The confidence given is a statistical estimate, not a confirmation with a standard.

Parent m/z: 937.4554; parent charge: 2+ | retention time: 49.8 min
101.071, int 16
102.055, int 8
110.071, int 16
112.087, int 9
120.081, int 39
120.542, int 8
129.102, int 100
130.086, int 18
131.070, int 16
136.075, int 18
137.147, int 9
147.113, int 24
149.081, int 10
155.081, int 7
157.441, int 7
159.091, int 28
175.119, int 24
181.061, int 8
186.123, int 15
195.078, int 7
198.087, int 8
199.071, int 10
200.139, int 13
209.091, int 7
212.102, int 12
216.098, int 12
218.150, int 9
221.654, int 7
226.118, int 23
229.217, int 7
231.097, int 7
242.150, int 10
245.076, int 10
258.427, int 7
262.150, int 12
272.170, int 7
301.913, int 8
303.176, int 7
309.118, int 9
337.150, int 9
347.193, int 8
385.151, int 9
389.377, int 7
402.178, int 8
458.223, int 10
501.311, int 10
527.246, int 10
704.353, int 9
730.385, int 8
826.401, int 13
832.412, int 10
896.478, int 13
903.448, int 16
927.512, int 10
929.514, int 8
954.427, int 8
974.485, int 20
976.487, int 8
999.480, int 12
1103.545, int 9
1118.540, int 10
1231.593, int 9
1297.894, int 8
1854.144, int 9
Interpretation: QSWLQEQAAGATQQAEK, 0.98
Chemical formula: C79H124N24O29 | Calculated mass: 1872.8966 Da | Precursor error: -0.2 ppm | Matched intensity: 40% | Protein: Centrosomal protein of 152 kDa (Cep152, A2AUM9) | Protein positions: 776-792 | Protein's organism: Mus musculus | Precursor neutral mass: 1872.896 Da
Assignments: 129.102: y1-H2O; 159.091: W immonium; 147.113: y1; 974.485: y10; 130.086: y1-NH3; 101.071: a1; 903.448: y9; 216.098: b2; 199.071: b2-NH3; 458.223: y4-NH3; 832.412: y8; 1231.593: y12; 385.151: b3-NH3; 704.353: y6; 102.055: E immonium; 347.193: y3; 198.087: b2-H2O; 954.427: b8-NH3; 402.178: b3

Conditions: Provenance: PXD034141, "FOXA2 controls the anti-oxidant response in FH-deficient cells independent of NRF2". Species of origin: Mus musculus. Protease used: trypsin. Instrument used: Q Exactive HF. Fragmentation used: HCD.